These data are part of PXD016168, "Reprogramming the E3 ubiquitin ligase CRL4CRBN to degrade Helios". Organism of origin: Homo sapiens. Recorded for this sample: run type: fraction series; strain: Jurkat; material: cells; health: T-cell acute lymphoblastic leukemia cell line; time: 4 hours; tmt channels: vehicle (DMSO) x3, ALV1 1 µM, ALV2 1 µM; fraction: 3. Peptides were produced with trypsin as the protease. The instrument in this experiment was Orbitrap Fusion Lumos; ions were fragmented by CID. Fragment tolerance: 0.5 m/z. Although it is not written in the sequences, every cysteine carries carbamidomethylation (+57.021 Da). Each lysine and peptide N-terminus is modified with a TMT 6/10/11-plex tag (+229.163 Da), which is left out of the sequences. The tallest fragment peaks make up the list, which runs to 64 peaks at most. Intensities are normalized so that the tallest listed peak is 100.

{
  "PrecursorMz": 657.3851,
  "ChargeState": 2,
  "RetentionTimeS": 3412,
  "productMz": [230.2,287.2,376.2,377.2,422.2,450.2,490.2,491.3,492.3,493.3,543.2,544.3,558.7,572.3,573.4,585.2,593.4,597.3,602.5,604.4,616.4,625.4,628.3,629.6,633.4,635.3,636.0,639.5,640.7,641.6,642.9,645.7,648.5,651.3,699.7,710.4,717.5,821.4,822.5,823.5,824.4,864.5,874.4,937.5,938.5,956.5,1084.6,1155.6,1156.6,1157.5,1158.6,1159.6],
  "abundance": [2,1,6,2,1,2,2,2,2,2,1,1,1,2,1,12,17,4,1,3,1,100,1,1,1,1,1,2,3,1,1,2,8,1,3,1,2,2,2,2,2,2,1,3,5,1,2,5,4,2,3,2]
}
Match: GYFINNK
Posterior probability: 90%
Monoisotopic mass: 1312.7545 Da; Error: +0.9 ppm; Cleavages seen: 4 of 6; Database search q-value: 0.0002; Protein match: Junctional adhesion molecule C (JAM3, Q9BX67); Protein's organism: Homo sapiens; Neutral mass: 1312.756 Da
Interpreted peaks:
mz,ion
376.2,y_1
377.2,y_1 13C
597.3,b_3
604.4,y_3
648.5,precursor-H2O^2
710.4,b_4
717.5,y_4
864.5,y_5
938.5,b_6